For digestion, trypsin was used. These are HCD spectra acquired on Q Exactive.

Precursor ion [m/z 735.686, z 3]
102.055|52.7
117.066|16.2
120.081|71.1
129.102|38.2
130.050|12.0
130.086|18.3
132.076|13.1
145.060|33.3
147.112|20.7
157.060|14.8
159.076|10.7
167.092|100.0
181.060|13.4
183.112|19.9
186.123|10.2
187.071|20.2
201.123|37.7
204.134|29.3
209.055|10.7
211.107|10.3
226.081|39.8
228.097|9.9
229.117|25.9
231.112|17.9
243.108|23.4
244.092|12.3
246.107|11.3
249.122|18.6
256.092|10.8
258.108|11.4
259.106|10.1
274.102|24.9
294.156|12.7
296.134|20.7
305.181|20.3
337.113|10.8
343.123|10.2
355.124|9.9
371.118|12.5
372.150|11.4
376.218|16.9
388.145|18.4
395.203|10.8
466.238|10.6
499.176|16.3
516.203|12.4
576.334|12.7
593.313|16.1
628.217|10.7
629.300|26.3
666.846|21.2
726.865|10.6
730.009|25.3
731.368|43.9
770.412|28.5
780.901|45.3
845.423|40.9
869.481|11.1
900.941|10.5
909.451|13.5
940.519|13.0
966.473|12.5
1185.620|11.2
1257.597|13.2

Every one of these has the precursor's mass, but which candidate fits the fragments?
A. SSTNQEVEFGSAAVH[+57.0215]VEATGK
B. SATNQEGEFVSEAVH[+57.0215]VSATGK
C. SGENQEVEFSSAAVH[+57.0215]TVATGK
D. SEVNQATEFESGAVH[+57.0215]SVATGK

Answer C: SGENQEVEFSSAAVH[+57.0215]TVATGK. Matched b and y ions by option: 4 for A, 5 for B, 20 for C and 5 for D.

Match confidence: probable, 90%
Fragment annotation: 102.055 -> Imm-E | 117.066 -> a2 | 120.081 -> Imm-F | 129.102 -> y1-H2O | 130.086 -> y1-NH3 | 145.060 -> b2 | 147.112 -> y1 | 159.076 -> int. SA | 183.112 -> int. TV-H2O | 186.123 -> y2-H2O | 187.071 -> int. GE | 201.123 -> int. TV | 204.134 -> y2 | 211.107 -> int. EV-H2O | 226.081 -> int. EN-H2O | 229.117 -> int. EV | 243.108 -> int. NQ | 244.092 -> int. EN | 246.107 -> a3 | 256.092 -> b3-H2O | 258.108 -> int. QE | 274.102 -> b3 | 294.156 -> int. VH[+57.0215] | 296.134 -> int. H[+57.0215]T | 305.181 -> y3 | 371.118 -> b4-NH3 | 372.150 -> int. ENQ | 376.218 -> y4 | 388.145 -> b4 | 395.203 -> int. VH[+57.0215]T | 466.238 -> int. AVH[+57.0215]T | 499.176 -> b5-NH3 | 516.203 -> b5 | 576.334 -> y6 | 593.313 -> y12²⁺ | 628.217 -> b6-NH3 | 666.846 -> y13²⁺ | 730.009 -> p-NH3³⁺ | 731.368 -> y14²⁺ | 770.412 -> y7 | 780.901 -> y15²⁺ | 845.423 -> y16²⁺ | 869.481 -> y8 | 900.941 -> y17-NH3²⁺ | 909.451 -> y17²⁺ | 940.519 -> y9 | 966.473 -> y18²⁺ | 1185.620 -> y12